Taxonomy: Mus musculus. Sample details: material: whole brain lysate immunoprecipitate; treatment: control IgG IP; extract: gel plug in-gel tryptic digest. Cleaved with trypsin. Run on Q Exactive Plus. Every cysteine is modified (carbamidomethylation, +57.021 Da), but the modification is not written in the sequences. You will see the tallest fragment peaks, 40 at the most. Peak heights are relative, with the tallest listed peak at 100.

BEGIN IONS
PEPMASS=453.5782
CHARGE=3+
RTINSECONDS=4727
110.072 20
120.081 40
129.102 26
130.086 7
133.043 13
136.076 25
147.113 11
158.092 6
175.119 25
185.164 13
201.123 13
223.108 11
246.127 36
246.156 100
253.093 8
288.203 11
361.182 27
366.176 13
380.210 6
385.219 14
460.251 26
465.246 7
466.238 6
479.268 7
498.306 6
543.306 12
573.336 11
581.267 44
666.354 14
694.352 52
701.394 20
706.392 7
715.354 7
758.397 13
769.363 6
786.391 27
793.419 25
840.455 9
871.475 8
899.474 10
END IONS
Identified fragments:
mz,ion
133.04,a(1)
158.09,y(1)-NH3
175.12,y(1)
246.13,a(2)
246.16,y(2)
361.18,y(3)
385.22,int LRN[Deamidated]
460.25,y(4)
498.31,int LLRN[Deamidated]
543.31,b(4)
573.34,y(5)
701.39,y(7)
715.35,b(6)
758.40,a(7)
769.36,b(7)-NH3
786.39,b(7)
871.48,a(8)
899.47,b(8)
Suggested sequence: CLLRN[Deamidated]GALVDAR
Conf.: highly likely, 95%
Mods: deamidation on N5 | Elemental formula: C56H99N19O18S | Calculated monoisotopic mass: 1357.7136 Da | Precursor error: -0.6 ppm | Cleavages seen: 8 of 11 | Source protein: Ankyrin-2 (Ank2, Q8C8R3) | Position in protein: 482-493 | Organism: Mus musculus | Residues the ladder does not order: C1-R4